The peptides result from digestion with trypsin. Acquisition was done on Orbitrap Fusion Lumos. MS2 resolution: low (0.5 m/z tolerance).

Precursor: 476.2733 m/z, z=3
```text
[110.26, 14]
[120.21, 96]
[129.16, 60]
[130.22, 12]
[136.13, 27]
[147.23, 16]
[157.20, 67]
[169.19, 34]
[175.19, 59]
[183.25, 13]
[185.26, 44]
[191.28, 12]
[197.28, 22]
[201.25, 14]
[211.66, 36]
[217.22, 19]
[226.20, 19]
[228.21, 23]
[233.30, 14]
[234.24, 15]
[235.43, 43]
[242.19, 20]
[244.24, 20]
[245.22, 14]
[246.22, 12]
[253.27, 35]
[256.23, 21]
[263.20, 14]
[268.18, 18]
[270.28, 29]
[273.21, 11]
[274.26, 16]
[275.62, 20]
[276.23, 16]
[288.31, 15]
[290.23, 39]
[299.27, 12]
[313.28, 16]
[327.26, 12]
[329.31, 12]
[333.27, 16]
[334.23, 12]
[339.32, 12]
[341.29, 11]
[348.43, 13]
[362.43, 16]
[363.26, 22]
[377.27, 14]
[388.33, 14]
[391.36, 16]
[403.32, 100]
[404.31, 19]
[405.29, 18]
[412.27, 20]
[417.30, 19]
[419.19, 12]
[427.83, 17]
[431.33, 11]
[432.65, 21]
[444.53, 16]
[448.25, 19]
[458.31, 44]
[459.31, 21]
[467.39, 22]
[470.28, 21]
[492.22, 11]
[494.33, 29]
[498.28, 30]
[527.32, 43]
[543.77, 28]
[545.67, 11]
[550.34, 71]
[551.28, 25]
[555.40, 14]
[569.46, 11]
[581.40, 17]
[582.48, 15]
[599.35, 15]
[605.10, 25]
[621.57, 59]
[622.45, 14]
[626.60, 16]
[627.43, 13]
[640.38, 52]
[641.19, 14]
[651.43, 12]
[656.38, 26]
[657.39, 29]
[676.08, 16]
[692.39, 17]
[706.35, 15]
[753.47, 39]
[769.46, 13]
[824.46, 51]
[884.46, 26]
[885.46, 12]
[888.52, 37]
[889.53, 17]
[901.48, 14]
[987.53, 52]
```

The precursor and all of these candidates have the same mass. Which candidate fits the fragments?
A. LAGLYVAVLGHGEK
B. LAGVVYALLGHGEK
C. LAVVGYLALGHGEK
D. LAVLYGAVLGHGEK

LAGVVYALLGHGEK, listed as B. Matched b and y ions stand at 13 for A, 19 for B, 15 for C and 12 for D.

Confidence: 0.99
Ions assigned:
y1-H2O: 129.16
imm Y: 136.13
y1: 147.23
a2: 157.20
b2: 185.26
b3: 242.19
y2: 276.23
a4: 313.28
y3: 333.27
b4: 341.29
y7++: 377.27
y4: 470.28
y9++: 494.33
y5: 527.32
y10++: 543.77
y6: 640.38
y6 isotope: 641.19
y13++: 657.39
y7: 753.47
y8: 824.46
y9: 987.53